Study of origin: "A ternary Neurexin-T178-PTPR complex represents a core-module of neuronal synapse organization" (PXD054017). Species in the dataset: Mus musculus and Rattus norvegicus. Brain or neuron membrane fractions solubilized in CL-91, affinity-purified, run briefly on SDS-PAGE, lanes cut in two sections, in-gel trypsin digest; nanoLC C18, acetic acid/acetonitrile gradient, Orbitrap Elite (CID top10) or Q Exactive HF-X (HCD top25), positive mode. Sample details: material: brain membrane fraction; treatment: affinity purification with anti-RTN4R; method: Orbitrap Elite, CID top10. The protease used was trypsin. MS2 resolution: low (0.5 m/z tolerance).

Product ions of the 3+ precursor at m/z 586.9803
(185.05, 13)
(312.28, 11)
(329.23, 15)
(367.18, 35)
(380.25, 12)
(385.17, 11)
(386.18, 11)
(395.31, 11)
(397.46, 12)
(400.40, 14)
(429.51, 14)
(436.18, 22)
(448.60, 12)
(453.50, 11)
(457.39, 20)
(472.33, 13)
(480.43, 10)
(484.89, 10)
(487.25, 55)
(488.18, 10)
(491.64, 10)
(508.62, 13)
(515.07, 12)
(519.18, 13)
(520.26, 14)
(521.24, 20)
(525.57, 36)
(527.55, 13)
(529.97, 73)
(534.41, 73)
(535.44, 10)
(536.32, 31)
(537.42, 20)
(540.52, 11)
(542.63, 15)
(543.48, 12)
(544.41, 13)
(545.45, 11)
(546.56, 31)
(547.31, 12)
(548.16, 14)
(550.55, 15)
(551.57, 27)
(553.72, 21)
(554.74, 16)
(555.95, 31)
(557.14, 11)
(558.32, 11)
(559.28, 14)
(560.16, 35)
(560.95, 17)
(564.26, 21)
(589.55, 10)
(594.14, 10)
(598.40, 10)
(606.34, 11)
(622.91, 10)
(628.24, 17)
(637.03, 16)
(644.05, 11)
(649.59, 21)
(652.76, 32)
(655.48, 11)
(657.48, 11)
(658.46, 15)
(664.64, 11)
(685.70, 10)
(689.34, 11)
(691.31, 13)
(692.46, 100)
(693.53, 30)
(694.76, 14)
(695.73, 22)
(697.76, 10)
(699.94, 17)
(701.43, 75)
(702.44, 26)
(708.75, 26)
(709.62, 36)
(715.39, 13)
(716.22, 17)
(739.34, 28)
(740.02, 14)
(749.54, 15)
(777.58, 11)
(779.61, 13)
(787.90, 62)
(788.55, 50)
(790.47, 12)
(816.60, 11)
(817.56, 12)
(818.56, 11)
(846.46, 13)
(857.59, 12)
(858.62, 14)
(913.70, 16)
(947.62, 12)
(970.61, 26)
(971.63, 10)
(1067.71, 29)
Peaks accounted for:
* 329.23 = y3
* 487.25 = y5
* 701.43 = y7
* 816.60 = y8
* 457.39 = y9^2
* 970.61 = y10
* 1067.71 = y11
* 534.41 = y11^2
* 598.40 = y12^2
* 739.34 = y15^2
* 787.90 = y16^2
* 185.05 = b1
* 564.26 = b5
* 692.46 = b6
* 846.46 = b8
* 472.33 = b9^2
* 529.97 = b10^2
* 637.03 = b12^2
* 716.22 = b14^2
* 488.18 = y5 iso1
* 693.53 = b6 iso1
* 702.44 = y7 iso1
* 971.63 = y10 iso1
Candidates, best first:
- [Formyl]-RPPGQKPGPDLTSAPGR | very likely, 85%
Modifications: formylation on the N-terminus
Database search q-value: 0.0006
Protein: Rabphilin-3A (Rph3a, P47708)
Protein positions: 207-223
Organism: Mus musculus
Neutral mass: 1757.919 Da